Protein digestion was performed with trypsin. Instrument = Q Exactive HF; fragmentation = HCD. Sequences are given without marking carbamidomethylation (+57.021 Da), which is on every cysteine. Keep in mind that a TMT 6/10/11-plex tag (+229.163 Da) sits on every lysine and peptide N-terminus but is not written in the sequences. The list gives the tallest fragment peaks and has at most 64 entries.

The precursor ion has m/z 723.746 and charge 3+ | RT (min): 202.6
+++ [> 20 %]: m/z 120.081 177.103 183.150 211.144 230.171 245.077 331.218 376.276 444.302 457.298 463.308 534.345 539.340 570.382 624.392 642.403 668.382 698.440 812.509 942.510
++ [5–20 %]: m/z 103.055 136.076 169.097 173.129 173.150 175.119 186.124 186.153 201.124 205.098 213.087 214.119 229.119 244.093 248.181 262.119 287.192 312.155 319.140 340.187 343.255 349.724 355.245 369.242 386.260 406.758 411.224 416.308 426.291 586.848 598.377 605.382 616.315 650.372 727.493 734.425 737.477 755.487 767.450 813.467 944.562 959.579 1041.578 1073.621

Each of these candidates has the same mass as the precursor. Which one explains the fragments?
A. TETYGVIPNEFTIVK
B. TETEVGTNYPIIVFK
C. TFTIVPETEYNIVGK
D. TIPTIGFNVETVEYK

D

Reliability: near certain
Peak annotations:
- imm. F, 120.081
- imm. Y, 136.076
- int(TV-CO), 173.129
- int(GF-CO), 177.103
- int(IP-CO), 183.150
- int(NV-CO), 186.124
- int(TV), 201.124
- int(GF), 205.098
- int(IP), 211.144
- int(NV), 214.119
- int(VE), 229.119
- tag ion, 230.171
- int(FN), 262.119
- int(GFN), 319.140
- b1, 331.218
- y1, 376.276
- a2, 416.308
- b2-H2O, 426.291
- b2, 444.302
- y2, 539.340
- b4-H2O, 624.392
- b4, 642.403
- y3-H2O, 650.372
- y3, 668.382
- a5, 727.493
- b5-H2O, 737.477
- b5, 755.487
- y4, 767.450
- b6, 812.509
- b7, 959.579
- b8, 1073.621